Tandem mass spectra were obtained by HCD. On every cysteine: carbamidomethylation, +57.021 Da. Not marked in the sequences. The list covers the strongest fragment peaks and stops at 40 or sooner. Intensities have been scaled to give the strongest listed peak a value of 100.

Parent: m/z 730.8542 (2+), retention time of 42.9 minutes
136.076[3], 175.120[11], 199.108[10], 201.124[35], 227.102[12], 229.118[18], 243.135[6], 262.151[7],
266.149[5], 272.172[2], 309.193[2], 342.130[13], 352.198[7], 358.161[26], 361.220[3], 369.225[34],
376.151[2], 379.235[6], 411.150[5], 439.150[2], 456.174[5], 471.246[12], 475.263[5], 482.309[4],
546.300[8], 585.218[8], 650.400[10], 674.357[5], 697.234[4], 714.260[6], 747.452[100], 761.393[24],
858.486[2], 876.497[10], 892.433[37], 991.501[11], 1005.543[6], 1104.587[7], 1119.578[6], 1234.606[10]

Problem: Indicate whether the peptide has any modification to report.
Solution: Negative.

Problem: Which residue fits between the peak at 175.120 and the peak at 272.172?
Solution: gap=97.052; residue=proline (P); residue mass=97.053

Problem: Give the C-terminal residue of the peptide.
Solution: R, arginine.

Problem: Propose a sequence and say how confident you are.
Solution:
  PEDNEEPPALPPR	secure, 99%

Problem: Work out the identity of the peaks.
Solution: y1+ = 175.120, a2+ = 199.108, b2+ = 227.102, internal PPA = 266.149, y2+ = 272.172, b3+ = 342.130, y3-NH3+ = 352.198, y3+ = 369.225, internal PPAL = 379.235, b4-NH3+ = 439.150, b4+ = 456.174, y4+ = 482.309, b5+ = 585.218, y6+ = 650.400, b6-NH3+ = 697.234, b6+ = 714.260, y7+ = 747.452, y8-H2O+ = 858.486, y8+ = 876.497, y9+ = 1005.543, y10+ = 1119.578, y11+ = 1234.606

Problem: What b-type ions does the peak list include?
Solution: b2, b3, b4, b5 and b6.

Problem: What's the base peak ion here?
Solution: The m/z 747.452 peak is y7+, meaning the last 7 residues (PPALPPR), charge 1+.

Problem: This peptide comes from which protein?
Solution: Hematopoietic lineage cell-specific protein (HCLS1, P14317), residues 335 to 347.

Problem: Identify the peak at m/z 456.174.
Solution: The ion b4+ accounts for m/z 456.174: the first 4 residues (PEDN), charge 1+.